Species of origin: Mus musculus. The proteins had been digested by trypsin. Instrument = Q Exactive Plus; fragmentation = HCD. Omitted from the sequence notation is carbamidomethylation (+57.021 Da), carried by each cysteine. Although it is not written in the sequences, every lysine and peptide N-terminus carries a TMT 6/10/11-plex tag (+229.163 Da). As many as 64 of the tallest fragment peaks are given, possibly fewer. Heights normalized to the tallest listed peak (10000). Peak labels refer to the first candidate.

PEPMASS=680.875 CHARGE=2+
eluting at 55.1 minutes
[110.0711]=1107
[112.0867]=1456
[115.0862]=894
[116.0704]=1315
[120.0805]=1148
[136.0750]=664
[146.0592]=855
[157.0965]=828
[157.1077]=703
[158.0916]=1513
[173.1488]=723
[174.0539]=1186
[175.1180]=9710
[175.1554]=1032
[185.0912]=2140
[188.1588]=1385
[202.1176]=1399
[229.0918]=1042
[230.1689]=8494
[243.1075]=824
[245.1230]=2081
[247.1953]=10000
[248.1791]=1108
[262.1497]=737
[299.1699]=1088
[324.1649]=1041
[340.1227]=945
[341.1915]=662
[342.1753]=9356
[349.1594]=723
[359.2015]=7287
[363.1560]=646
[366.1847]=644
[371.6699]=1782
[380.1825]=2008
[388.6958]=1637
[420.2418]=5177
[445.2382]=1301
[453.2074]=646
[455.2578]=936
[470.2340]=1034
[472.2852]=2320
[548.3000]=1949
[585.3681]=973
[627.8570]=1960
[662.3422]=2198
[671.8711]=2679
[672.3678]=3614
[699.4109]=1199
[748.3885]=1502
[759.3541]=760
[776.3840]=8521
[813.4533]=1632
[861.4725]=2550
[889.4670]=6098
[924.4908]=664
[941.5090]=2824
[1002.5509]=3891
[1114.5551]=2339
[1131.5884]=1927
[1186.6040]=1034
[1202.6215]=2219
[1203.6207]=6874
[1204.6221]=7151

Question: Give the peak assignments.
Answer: imm. R-NH3 112.0867, int. PS-CO 157.0965, y1-H2O 157.1077, y1-NH3 158.0916, y1 175.1180, int. PS 185.0912, int. NN 229.0918, tag ion 230.1689, int. QN 243.1075, y2-NH3 245.1230, y2 262.1497, y3-H2O 341.1915, y3-NH3 342.1753, y3 359.2015, b1 420.2418, y4-NH3 455.2578, int. QNNL 470.2340, y4 472.2852, b2 548.3000, y5 585.3681, b3 662.3422, precursor-H2O++ 671.8711, precursor-NH3++ 672.3678, y6 699.4109, a4 748.3885, b4-NH3 759.3541, b4 776.3840, y7 813.4533, a5 861.4725, b5 889.4670, y8-NH3 924.4908, y8 941.5090, b6 1002.5509

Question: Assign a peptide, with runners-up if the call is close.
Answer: W(kyn)QNNLLPSR
Conf.: highly likely
Other contenders: n/a

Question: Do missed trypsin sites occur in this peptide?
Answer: Zero missed sites.

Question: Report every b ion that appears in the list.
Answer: b1, b2, b3, b4, b5 and b6.